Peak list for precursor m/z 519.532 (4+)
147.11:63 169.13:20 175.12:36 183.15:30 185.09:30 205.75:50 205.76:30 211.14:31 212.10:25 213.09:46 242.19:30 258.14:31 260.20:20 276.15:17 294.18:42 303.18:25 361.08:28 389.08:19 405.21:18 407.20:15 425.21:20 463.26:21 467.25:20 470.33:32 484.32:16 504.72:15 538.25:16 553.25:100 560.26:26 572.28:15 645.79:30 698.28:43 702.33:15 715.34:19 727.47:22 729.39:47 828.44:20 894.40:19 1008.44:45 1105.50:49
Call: EGKQFSSAEEAALKEPIIK, tentative
Neutral mass: 2074.099 Da
Ion assignments:
147.11: y(1)
242.19: y(2)-H2O
260.20: y(2)
425.21: b(4)-H2O
470.33: y(4)
538.25: b(10)-H2O++
572.28: b(5)-H2O
727.47: y(6)

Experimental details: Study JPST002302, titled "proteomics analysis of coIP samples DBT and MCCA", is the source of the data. The sample was taken from Mus musculus. Proteolytic enzyme: trypsin. The measurements used Q Exactive as the mass spectrometer and HCD for fragmentation.